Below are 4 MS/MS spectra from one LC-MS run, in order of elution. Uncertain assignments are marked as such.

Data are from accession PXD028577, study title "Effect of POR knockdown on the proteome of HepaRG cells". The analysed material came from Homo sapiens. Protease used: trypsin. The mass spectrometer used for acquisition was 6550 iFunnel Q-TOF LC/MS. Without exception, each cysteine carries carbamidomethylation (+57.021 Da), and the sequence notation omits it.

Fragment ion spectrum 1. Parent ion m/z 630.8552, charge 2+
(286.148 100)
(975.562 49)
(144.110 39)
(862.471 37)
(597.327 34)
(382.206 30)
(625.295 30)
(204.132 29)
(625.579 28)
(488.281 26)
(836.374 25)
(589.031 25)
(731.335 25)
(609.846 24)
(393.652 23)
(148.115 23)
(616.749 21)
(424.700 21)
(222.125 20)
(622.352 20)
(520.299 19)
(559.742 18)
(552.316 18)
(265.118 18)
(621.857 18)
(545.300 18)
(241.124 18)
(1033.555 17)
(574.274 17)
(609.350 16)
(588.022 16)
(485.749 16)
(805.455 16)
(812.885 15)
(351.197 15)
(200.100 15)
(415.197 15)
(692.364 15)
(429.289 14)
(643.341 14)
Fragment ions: 204.13: y2 +GK; 488.28: y6; 545.30: y7 +G; 692.36: y8 +F; 805.46: y9 +L; 862.47: y10 +G; 975.56: y11 +I; 286.15: b3 +GGK[Carbamyl]; 382.21: b4-17; 552.32: b6-17; 621.86: precursor-18^2
Sequences that fit:
  GGK[Carbamyl]IGLFGGAGVGK (0.85)
Mods: carbamylation on K3; Calculated monoisotopic mass: 1259.6986 Da; Protein match: ATP synthase F(1) complex subunit beta, mitochondrial (ATP5F1B, P06576)

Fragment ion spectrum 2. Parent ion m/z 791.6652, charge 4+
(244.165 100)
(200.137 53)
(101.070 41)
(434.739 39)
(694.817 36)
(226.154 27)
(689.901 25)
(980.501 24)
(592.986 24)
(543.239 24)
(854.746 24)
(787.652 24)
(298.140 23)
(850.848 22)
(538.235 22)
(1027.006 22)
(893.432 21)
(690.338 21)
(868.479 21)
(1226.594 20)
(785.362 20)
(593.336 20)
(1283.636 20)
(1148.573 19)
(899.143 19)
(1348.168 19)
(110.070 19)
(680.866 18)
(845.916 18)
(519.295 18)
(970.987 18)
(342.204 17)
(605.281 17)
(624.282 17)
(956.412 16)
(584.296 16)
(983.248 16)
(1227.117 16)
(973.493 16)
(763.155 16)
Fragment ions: 244.17: y2 +PK; 868.48: y8; 434.74: y8^2; 689.90: y13^2; 1348.17: y23^2; 899.14: y23^3; 763.16: y26^4 +LQL; 584.30: b5; 893.43: b14^2; 1148.57: b19^2; 226.15: y2-18; 200.14: a2; 342.20: internal-EVI; 101.07: Q immonium; 110.07: H immonium
Sequences that fit:
  NLQLDYVDLYLIHFPVSVKPGEEVIPK with a calcium ion in place of two protons (+37.947 Da); the site is not settled (0.40)

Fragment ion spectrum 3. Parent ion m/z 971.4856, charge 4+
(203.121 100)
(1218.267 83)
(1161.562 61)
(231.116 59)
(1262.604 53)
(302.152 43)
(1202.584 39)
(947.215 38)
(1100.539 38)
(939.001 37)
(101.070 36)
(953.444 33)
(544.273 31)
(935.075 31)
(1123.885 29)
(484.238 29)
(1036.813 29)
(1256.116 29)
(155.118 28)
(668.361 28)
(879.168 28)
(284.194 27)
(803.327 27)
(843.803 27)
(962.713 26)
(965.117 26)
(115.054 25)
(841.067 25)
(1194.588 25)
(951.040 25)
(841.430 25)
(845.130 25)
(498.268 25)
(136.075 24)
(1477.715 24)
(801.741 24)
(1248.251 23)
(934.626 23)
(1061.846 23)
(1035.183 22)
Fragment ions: 484.24: y4; 668.36: y6 +AI; 1061.85: y30^3; 1161.56: y33^3 +DAL; 1194.59: y34^3 +V; 1218.27: y35^3 +A; 231.12: b2 +VM; 302.15: b3 +A; 1256.12: b25^2; 203.12: a2; 101.07: Q immonium; 136.08: Y immonium
Sequences that fit:
  VMAVDALASSHPLSTPASEINTPAQISELFDAISYSK + a sodium ion in place of a proton (+21.982 Da) (site open) (0.40)

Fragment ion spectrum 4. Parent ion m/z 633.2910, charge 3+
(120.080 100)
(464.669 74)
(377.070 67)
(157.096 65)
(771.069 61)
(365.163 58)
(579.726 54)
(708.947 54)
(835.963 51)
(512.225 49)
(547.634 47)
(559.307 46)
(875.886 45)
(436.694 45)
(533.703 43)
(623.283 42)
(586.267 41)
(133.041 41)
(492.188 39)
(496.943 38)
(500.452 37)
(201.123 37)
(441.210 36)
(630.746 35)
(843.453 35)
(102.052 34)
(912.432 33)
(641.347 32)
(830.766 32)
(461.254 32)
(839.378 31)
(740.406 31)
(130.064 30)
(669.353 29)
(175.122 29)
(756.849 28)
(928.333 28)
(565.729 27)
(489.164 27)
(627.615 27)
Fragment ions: 175.12: y1 +R; 740.41: y6; 875.89: y15^2; 928.33: b8; 627.62: precursor-17^3; 120.08: F immonium
Sequences that fit:
  FGVEQDVDMVFASFIR with a potassium ion in place of a proton (+37.956 Da) (unlocalised) (0.30)